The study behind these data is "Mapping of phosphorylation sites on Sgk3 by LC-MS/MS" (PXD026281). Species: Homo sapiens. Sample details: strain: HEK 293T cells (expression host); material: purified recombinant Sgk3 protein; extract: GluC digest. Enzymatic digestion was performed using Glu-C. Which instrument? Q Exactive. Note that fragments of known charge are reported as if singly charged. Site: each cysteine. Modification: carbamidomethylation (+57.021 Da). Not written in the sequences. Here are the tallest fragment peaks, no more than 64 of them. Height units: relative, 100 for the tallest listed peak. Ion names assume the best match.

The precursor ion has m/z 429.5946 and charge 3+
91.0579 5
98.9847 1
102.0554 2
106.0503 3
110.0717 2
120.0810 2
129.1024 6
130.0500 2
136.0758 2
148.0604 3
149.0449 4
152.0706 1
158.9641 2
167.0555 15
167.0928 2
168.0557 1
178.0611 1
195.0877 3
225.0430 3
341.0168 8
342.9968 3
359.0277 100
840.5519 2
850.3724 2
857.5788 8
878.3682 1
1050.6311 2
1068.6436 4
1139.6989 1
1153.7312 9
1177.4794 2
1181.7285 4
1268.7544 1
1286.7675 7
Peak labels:
m/z 106.0503: y1 +S
m/z 1139.6989: y9
m/z 1068.6436: b8
m/z 1181.7285: b9 +I
m/z 1050.6311: b8-H2O
m/z 1153.7312: a9
m/z 1286.7675: parent
m/z 110.0717: H immonium
m/z 120.0810: F immonium
Best candidate: FKRKHKKDIS
Estimated probability: 75%
Close rivals: none found
Observed mass: 1285.762 Da